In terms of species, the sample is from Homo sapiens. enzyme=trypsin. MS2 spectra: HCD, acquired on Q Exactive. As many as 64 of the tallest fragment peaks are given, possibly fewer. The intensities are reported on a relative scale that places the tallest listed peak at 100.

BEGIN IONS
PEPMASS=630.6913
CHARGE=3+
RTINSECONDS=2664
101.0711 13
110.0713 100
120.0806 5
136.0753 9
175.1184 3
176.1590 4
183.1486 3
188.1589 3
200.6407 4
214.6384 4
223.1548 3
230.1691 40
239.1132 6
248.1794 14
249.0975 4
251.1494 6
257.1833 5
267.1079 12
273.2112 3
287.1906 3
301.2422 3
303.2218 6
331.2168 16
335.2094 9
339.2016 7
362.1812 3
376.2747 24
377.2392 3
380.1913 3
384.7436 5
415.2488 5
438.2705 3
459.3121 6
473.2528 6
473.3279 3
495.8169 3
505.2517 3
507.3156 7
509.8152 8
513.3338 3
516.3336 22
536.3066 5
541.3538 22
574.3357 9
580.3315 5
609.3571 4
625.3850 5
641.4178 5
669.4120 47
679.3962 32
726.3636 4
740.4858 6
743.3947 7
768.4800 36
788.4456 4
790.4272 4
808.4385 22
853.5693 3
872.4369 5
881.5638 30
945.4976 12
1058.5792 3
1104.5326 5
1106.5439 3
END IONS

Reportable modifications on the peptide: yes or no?
Yes. On the peptide: a TMT 6/10/11-plex tag on the N-terminus, oxidation on M11 and a TMT 6/10/11-plex tag on K12.

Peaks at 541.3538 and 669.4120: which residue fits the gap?
Gap of 128.0582 observed, consistent with residue mass 128.0586 for glutamine (Q).

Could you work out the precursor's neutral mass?
1889.052 Da, the result of (m/z minus 1.00728) times 3.

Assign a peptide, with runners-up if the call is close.
(+229.16)-TPIQVLHEYGM(+15.99)K(+229.16) (almost certain, 99%)

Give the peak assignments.
mz,ion
101.0711,Imm-Q
110.0713,Imm-H
136.0753,Imm-Y
223.1548,internal-LH-28
230.1691,intact tag
239.1132,internal-HE-28
249.0975,internal-HE-18
251.1494,internal-LH
267.1079,internal-HE
303.2218,a1
331.2168,b1
339.2016,internal-PIQ
362.1812,internal-LHE-18
376.2747,y1
380.1913,internal-LHE
438.2705,internal-PIQV
459.3121,y2-64
473.2528,y6-64^2+
505.2517,y6^2+
509.8152,b7^2+
516.3336,y3-64
541.3538,b3
574.3357,b8^2+
580.3315,y3
609.3571,precursor-64^3+
641.4178,a4
669.4120,b4
679.3962,y4-64
726.3636,y4-17
740.4858,a5
743.3947,y4
768.4800,b5
808.4385,y5-64
853.5693,a6
872.4369,y5
881.5638,b6
945.4976,y6-64
1058.5792,y7-64

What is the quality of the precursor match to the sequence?
The error is +1.8 ppm, given a calculated m/z of 630.6902.

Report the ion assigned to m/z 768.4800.
The peak at m/z 768.4800 is b5: the first 5 residues (TPIQV), charge 1+.

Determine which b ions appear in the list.
b1, b3, b4, b5, b6, b7 and b8.

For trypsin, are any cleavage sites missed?
There are none.